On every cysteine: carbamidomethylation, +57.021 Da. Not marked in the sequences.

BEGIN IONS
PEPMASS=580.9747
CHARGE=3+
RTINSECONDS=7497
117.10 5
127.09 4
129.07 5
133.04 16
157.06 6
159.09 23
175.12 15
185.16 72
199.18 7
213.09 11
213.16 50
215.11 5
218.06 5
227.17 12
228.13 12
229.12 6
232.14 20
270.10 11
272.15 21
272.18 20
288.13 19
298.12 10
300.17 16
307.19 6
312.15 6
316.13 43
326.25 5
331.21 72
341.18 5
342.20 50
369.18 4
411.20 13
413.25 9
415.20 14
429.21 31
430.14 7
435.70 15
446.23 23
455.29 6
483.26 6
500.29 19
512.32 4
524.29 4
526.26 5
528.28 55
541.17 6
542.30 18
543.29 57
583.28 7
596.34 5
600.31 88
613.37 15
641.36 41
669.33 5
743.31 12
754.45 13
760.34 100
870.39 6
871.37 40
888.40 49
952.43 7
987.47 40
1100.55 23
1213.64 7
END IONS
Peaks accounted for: 760.34 -> y7, 600.31 -> y6, 185.16 -> a2, 331.21 -> y3, 543.29 -> y5, 528.28 -> b4, 213.16 -> b2, 342.20 -> b3, 888.40 -> y8, 316.13 -> internal EW, 641.36 -> b5, 987.47 -> y9, 871.37 -> y8-NH3, 429.21 -> y4-NH3, 159.09 -> W immonium, 446.23 -> y4, 1100.55 -> y10, 272.15 -> y5++, 272.18 -> internal WI-CO, 232.14 -> y2, 288.13 -> internal EW-CO, 500.29 -> a4, 542.30 -> internal EWII, 133.04 -> C(cam) immonium, 300.17 -> internal WI, 175.12 -> y1, 435.70 -> y8-H2O++, 613.37 -> a5, 415.20 -> internal VEW, 754.45 -> b6, 228.13 -> internal VQ, 227.17 -> internal II, 743.31 -> y7-NH3, 213.09 -> internal PD, 298.12 -> internal EW-H2O, 413.25 -> internal WII, 583.28 -> y6-NH3, 430.14 -> internal CGPD, 1213.64 -> y11, 199.18 -> internal II-CO, 870.39 -> y8-H2O, 229.12 -> internal VE, 312.15 -> internal PDV, 526.26 -> y5-NH3, 215.11 -> y2-NH3, 326.25 -> internal IIV, 218.06 -> internal CG, 512.32 -> internal WIIV, 369.18 -> internal GPDV
Hits:
1) LVEWIIVQCGPDVGR (confident)
Mods: only the fixed ones
Formula: C78H125N21O22S
Precursor error: -0.3 ppm
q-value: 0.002
Protein: Transgelin (TAGLN, Q01995)
Protein positions: 30-44

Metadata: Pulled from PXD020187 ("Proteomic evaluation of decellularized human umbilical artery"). The sample was prepared from Homo sapiens. Tissue solubilised in urea/thiourea/CHAPS buffer, filter-aided reduction, alkylation and trypsin digestion; nanoLC C18 (50 cm) 240 min gradient on Orbitrap Elite, positive ESI, top-10 HCD, label-free. Conditions of this sample: material: umbilical artery; treatment: native (not decellularized). The peptides come from proteins digested with trypsin. Fragmented by HCD.